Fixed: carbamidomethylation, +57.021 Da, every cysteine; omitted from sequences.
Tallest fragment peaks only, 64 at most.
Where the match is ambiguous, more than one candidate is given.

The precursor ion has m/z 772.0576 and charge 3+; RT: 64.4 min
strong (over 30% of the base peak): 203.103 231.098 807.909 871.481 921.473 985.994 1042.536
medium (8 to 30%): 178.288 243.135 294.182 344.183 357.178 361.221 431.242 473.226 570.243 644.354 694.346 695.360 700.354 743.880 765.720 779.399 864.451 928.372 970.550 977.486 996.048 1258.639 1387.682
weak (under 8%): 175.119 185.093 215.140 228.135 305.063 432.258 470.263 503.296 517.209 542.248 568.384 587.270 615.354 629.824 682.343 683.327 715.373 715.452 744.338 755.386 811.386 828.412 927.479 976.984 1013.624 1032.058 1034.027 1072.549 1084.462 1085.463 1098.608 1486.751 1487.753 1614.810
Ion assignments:
ion	m/z
y15²⁺	807.909
b2	231.098
y19²⁺	1042.536
y18²⁺	985.994
y17²⁺	921.473
a2	203.103
y8	871.481
y16²⁺	864.451
y6	644.354
b3	344.183
b6	700.354
y12	1387.682
y14²⁺	779.399
y13²⁺	743.880
y9	970.550
y19³⁺	695.360
y3	431.242
y11	1258.639
int. LEN	357.178
b4	473.226
int. EL	243.135
y12²⁺	694.346
y18-NH3²⁺	977.486
y2	294.182
b5-NH3	570.243
b6-NH3	683.327
y7-NH3	755.386
y10	1098.608
int. NL	228.135
b5	587.270
b8-NH3	811.386
int. VECQ	517.209
y13+i	1487.753
y19-NH3²⁺	1034.027
y13	1486.751
b8	828.412
b6-H2O	682.343
int. EL-CO	215.140
y11²⁺	629.824
b9	927.479
int. LENL	470.263
y18-H2O²⁺	976.984
y15	1614.810
Candidates, best first:
- TELENLGAVECQVVQGGVHFK (99%)
Chemical formula: C100H160N28O33S
Precursor error: +3.7 ppm
Matched intensity: 83%
Cleavages seen: 15 of 20
Taxon: Escherichia coli

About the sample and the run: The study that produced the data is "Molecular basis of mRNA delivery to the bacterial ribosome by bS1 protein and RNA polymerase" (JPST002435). Species sampled: Escherichia coli. Recorded for this sample: fraction: peptide SEC fraction 8. Digest: trypsin. Instrument and fragmentation method: Orbitrap Fusion Lumos, HCD.